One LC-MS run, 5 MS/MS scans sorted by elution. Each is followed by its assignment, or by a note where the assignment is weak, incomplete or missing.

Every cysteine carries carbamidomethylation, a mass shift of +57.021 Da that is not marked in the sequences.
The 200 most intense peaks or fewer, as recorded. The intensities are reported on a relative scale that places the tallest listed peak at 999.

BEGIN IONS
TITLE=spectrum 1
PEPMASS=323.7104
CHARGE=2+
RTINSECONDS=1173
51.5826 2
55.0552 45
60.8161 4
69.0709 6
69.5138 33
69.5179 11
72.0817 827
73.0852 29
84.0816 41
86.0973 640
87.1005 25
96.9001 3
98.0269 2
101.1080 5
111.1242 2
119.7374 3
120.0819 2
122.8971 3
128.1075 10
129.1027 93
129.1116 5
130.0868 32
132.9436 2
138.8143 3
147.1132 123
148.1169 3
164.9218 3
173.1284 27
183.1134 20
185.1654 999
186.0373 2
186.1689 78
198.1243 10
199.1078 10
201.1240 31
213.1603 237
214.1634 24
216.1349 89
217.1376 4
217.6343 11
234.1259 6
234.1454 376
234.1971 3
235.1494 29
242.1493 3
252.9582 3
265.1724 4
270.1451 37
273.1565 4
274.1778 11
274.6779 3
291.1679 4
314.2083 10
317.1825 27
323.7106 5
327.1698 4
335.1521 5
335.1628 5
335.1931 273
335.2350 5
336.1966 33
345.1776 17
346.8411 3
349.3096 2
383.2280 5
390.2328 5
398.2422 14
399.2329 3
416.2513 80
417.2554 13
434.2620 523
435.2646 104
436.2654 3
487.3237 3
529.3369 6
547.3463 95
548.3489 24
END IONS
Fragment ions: no ion series assigned
Leading candidate: no reliable match

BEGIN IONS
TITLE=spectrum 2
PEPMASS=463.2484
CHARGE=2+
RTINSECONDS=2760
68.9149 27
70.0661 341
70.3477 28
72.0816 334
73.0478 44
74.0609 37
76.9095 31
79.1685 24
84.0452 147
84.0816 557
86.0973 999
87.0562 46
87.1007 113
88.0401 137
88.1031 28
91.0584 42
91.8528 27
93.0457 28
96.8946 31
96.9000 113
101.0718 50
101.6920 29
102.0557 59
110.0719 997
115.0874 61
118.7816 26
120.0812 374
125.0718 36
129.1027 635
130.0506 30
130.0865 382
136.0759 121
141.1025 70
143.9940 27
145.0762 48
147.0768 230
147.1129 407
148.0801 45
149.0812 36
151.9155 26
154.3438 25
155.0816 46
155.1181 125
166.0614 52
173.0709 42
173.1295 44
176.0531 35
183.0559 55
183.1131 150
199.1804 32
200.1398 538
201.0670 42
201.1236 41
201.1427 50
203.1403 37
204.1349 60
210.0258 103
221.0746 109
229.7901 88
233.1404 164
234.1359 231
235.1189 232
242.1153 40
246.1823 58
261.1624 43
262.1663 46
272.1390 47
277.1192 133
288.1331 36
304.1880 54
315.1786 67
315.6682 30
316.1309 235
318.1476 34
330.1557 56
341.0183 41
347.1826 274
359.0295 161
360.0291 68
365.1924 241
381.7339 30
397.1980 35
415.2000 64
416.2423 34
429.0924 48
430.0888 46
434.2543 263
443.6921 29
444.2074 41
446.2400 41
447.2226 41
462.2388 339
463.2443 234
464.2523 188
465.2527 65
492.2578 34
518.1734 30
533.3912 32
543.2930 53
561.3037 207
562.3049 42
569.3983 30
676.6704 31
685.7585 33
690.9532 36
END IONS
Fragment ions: no ion series assigned
Leading candidate: none found

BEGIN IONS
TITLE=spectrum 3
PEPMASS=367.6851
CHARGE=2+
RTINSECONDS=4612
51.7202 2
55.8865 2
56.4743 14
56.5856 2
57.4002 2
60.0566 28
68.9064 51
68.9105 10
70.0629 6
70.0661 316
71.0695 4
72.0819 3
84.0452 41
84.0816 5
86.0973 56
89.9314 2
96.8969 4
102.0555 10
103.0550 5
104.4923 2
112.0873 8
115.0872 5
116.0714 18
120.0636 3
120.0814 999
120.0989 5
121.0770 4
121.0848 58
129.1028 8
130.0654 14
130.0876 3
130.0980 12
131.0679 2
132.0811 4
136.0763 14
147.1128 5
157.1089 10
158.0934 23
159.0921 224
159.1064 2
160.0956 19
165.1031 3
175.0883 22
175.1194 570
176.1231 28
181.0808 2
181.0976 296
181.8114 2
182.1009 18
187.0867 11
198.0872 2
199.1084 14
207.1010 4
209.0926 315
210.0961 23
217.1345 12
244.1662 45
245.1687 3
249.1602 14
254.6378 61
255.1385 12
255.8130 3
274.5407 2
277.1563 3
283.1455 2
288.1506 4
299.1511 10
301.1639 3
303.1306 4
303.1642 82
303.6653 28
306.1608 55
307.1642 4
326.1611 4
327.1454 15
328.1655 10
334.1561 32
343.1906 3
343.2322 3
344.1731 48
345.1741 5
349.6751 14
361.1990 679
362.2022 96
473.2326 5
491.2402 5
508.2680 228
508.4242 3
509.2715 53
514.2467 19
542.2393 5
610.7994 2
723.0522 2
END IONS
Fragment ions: no ion series assigned
Leading candidate: none found

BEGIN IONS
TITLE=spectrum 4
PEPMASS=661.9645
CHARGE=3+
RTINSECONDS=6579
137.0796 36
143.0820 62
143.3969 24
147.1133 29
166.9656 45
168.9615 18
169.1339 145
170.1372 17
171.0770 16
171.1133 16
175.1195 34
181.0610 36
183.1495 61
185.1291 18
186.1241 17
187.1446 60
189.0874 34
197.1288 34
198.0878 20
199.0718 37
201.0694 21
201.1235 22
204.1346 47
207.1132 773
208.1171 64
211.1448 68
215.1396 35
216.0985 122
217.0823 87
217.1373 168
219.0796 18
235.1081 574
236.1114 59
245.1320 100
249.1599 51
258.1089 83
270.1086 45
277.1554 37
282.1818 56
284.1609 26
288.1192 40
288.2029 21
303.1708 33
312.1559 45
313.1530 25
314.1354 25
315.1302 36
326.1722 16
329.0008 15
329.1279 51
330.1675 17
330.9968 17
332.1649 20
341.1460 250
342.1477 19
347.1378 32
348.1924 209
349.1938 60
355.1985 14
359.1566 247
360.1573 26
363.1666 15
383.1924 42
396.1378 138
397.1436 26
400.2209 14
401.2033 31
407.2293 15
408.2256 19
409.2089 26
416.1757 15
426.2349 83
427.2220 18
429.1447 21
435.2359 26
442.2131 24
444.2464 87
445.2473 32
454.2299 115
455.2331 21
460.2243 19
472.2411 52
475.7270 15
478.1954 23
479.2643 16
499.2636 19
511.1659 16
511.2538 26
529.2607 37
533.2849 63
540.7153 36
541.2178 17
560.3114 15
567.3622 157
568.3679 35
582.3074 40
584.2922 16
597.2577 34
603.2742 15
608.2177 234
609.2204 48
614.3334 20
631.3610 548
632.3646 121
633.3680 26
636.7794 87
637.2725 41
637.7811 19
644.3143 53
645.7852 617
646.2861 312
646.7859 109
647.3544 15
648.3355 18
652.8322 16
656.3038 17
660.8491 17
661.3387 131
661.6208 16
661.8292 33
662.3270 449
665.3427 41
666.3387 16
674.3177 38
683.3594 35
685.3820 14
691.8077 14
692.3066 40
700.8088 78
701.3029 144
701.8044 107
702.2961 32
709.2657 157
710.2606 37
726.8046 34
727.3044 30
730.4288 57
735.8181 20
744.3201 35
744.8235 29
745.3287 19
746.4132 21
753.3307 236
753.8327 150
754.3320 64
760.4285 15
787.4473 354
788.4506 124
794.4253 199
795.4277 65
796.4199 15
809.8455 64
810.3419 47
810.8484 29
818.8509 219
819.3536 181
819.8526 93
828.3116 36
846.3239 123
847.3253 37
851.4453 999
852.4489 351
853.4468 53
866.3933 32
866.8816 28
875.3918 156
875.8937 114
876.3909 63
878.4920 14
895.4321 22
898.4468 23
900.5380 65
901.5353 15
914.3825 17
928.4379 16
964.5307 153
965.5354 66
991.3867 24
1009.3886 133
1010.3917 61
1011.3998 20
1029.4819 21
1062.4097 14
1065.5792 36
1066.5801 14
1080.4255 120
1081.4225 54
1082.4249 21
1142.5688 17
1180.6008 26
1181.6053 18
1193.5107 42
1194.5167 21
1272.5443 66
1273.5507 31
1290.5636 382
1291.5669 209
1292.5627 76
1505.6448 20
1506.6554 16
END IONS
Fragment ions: no ion series assigned
Leading candidate: no peptide assigned

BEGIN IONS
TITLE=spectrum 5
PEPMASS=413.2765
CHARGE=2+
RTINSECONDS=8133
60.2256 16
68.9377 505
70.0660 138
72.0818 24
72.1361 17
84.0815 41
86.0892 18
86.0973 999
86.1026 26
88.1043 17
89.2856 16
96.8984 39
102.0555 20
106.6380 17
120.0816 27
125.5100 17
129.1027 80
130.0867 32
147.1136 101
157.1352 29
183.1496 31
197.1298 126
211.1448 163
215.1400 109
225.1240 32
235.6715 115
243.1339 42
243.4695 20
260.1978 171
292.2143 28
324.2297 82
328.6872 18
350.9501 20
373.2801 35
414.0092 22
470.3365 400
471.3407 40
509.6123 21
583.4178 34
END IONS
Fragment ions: no ion series assigned
Leading candidate: no reliable match

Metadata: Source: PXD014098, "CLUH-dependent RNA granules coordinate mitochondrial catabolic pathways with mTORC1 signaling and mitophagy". In terms of species, the sample is from Mus musculus. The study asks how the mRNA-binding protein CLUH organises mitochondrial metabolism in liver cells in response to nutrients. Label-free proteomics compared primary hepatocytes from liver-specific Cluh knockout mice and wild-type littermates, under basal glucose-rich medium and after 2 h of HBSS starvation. Proteins extracted in 4% SDS, acetone precipitated, reduced/alkylated, LysC/trypsin digested, SDB-RPS StageTip desalted; Easy nLC 1000 with 50 cm C18 column, 240 min gradient, Q Exactive Plus DDA top10 HCD; MaxQuant LFQ. Conditions of this sample: material: primary hepatocytes; genotype: liver-specific Cluh knockout. The protease used was trypsin. The fragments were produced by HCD.